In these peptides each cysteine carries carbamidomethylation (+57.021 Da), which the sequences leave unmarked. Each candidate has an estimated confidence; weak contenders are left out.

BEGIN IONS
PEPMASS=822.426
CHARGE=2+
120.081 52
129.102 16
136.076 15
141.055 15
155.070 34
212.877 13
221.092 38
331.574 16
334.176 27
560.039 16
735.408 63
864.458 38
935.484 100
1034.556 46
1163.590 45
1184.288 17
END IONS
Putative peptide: YGLFEVAEGIYQVR
ID confidence: confident
Mods: none
Chemical formula: C77H114N18O22
Monoisotopic mass: 1642.8355 Da
Share of listed intensity explained: 77%
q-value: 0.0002
Neutral mass: 1642.837 Da
Order not shown by the fragments: Y1-G2, G9-R14
Fragment ions: 120.081: imm F, 136.076: imm Y, 221.092: b2, 334.176: b3, 735.408: y6, 864.458: y7, 935.484: y8, 1034.556: y9, 1163.590: y10

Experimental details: Protease used: trypsin. The mass spectrometer used for acquisition was Orbitrap Fusion. Multiply charged fragments may be listed at their singly charged m/z, since the data were charge-deconvoluted.